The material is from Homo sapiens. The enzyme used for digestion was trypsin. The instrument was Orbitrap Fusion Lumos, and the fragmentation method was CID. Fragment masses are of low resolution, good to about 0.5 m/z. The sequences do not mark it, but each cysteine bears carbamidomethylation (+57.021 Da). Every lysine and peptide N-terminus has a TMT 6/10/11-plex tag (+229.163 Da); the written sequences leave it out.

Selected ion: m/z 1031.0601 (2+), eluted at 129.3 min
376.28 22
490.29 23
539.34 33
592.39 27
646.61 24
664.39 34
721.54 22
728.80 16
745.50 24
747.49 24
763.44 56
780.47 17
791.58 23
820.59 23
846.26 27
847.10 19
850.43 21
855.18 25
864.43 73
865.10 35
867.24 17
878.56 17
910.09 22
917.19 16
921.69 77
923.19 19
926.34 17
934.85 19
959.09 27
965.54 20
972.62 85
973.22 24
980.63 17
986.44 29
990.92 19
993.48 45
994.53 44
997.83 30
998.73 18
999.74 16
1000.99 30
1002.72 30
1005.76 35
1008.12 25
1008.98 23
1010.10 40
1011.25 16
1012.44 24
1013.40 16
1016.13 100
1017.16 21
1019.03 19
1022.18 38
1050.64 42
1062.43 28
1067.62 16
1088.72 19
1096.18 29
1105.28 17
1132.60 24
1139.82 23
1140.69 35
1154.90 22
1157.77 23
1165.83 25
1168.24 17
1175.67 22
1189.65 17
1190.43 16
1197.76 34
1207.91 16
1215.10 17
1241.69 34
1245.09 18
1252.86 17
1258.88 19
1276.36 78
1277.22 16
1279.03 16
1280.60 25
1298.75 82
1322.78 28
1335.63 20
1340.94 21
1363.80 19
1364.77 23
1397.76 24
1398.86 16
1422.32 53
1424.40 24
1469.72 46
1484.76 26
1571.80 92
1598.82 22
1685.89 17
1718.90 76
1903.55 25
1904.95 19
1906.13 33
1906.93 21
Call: LFSSVTFETVEESK [very high, 99%]
PTMs: only the fixed ones | Monoisotopic mass: 2060.1083 Da | Mass error: -1.3 ppm | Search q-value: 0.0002 | From protein: Exportin-5 (XPO5, Q9HAV4) | Location: 577-590 | Taxon: Homo sapiens | Observed mass: 2060.106 Da | Stretches of unproven order: none
Labelled peaks: y12+ at 1571.80; y9+ at 1298.75; y6+ at 921.69; y13+ at 1718.90; b6+ at 864.43; b5+ at 763.44; b11+ at 1469.72; y7+ at 1050.64; precursor-H2O++ at 1022.18; b8+ at 1140.69; b9+ at 1241.69; y8+ at 1197.76; b4+ at 664.39; b10-H2O+ at 1322.78; y3+ at 592.39; y11+ at 1484.76; y10+ at 1397.76; b5-H2O+ at 745.50; b2+ at 490.29; y5+ at 820.59; y4+ at 721.54; y1+ at 376.28; b12+ at 1598.82; b13+ at 1685.89; y10+ isotope at 1398.86